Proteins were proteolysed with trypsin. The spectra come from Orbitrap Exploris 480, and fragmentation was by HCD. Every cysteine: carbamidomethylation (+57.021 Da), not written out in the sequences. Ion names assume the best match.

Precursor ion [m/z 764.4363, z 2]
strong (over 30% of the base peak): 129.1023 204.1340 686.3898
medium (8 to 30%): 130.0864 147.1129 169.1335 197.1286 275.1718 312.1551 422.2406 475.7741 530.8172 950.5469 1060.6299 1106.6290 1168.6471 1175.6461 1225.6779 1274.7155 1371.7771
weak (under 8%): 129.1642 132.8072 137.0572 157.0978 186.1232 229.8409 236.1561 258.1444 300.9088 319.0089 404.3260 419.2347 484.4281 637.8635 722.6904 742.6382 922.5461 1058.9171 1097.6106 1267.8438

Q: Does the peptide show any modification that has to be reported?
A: No modifications to list.

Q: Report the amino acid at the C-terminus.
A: It is lysine (K).

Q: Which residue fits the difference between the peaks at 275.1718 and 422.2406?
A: Between the peaks lies a gap of 147.0688, matching phenylalanine (F), for which the residue mass is 147.0684.

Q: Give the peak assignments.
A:
147.1129 → y1+ +K
204.1340 → y2+ +G
275.1718 → y3+ +A
422.2406 → y4+ +F
1060.6299 → y9+
530.8172 → y9++
1175.6461 → y10+ +D
1274.7155 → y11+ +V
637.8635 → y11++
1371.7771 → y12+ +P
686.3898 → y12++
157.0978 → b2+ +GV
1106.6290 → b10+
130.0864 → y1-NH3+
186.1232 → y2-H2O+
258.1444 → y3-NH3+
129.1023 → a2+
169.1335 → internal-VP-CO
197.1286 → internal-VP
312.1551 → internal-PVD

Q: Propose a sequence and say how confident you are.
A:
  GVPVDQQRLIFAGK | 0.99

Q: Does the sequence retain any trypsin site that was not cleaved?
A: Missed cleavage count: 1; located after R8.

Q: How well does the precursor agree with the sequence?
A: Computed m/z 764.4357, giving +0.7 ppm error.

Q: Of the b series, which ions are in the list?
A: b2 and b10.

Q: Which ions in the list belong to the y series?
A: y1, y2, y3, y4, y9, y10, y11 and y12.